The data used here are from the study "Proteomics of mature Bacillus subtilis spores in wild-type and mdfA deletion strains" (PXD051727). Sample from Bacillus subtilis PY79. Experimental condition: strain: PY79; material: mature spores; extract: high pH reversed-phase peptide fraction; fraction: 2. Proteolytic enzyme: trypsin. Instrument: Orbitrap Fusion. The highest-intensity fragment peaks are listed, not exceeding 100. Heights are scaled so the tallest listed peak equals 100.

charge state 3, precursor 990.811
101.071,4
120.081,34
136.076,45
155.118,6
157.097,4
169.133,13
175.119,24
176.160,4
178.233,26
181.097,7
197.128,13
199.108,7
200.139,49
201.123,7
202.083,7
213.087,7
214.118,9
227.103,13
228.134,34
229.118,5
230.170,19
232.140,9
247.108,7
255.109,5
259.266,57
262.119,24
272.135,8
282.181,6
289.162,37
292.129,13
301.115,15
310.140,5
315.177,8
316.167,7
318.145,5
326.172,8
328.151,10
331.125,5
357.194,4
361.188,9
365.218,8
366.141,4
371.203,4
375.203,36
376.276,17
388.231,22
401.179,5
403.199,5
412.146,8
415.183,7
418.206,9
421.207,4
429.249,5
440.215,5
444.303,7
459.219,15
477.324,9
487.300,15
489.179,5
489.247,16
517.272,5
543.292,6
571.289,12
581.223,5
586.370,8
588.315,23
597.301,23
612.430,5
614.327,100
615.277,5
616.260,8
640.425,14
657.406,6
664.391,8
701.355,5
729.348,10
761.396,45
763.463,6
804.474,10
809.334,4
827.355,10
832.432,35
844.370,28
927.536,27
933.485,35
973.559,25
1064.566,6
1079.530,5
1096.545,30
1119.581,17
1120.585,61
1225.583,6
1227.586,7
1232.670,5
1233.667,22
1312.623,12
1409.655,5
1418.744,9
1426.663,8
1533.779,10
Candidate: NLFNVPETSSNLDINSEYTAFPVENR
Estimated probability: 0.99
Modifications: none; Explained intensity: 55%; Backbone bonds with an ion: 16 of 25; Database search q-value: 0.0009; Source protein: Global transcriptional regulator CodY (codY, P39779); Precursor neutral mass: 2969.411 Da
Fragment ions:
| m/z | ion |
|---|---|
| 614.327 | y5 |
| 200.139 | a2 |
| 136.076 | imm(Y) |
| 761.396 | y6 |
| 289.162 | y2 |
| 375.203 | b3 |
| 933.485 | y8 |
| 832.432 | y7 |
| 120.081 | imm(F) |
| 228.134 | b2 |
| 1096.545 | y9 |
| 175.119 | y1 |
| 262.119 | FN internal |
| 588.315 | b5 |
| 597.301 | y5-NH3 |
| 489.247 | b4 |
| 169.133 | VP-CO internal |
| 197.128 | VP internal |
| 227.103 | PE internal |
| 1312.623 | y11 |
| 571.289 | b5-NH3 |
| 328.151 | PET internal |
| 361.188 | FNV internal |
| 214.118 | NV internal |
| 418.206 | y3 |
| 616.260 | PETSSN internal |
| 326.172 | VPE internal |
| 272.135 | y2-NH3 |
| 1426.663 | y12 |
| 316.167 | AFP internal |
| 199.108 | PE-CO internal |
| 415.183 | PETS internal |
| 202.083 | SN internal |
| 201.123 | LD-CO internal |
| 1225.583 | y10 |
| 229.118 | LD internal |
| 310.140 | PET-H2O internal |
| 331.125 | NSE internal |
| 517.272 | y4 |
| 401.179 | y3-NH3 |
| 440.215 | NVPE internal |
| 357.194 | b3-H2O |